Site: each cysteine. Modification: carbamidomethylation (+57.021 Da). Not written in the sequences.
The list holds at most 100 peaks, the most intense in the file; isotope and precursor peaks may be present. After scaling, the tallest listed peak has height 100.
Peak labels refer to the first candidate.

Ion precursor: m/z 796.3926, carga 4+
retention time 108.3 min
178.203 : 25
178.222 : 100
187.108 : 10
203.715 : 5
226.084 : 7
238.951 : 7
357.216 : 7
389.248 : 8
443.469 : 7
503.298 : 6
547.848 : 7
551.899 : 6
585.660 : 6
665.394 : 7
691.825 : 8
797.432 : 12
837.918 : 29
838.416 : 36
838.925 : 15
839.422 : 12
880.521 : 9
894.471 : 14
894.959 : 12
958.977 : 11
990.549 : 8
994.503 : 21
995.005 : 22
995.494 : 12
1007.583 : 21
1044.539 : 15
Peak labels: 389.248 -> y2 | 665.394 -> y4 | 837.918 -> y14 2+ | 894.471 -> y15 2+ | 958.977 -> y16 2+ | 994.503 -> y17 2+ | 187.108 -> a2 | 838.416 -> y14 2+ isotope | 838.925 -> y14 2+ 2nd isotope | 839.422 -> y14 2+ 3rd isotope | 995.005 -> y17 2+ isotope
Sequence: DVQNTFYDIVAELGAMEHAQAVDYIK[+114.0429]K [50%]; alternatively DVQNTFYDIVAELGAMEHAQAVDYIKK[+114.0429] [10%]

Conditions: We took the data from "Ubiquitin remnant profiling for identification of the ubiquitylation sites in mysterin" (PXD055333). Taxon: Homo sapiens. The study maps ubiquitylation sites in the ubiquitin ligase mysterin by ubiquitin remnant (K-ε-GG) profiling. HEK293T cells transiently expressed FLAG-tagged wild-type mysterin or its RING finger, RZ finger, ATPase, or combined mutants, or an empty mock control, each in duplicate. The sample: strain: HEK293T; material: cells; genotype: mysterin RING finger mutant (H4014N) overexpression; extract: K-ε-GG ubiquitin remnant peptide enrichment. enzyme=trypsin. Measured on Orbitrap Fusion Lumos (HCD).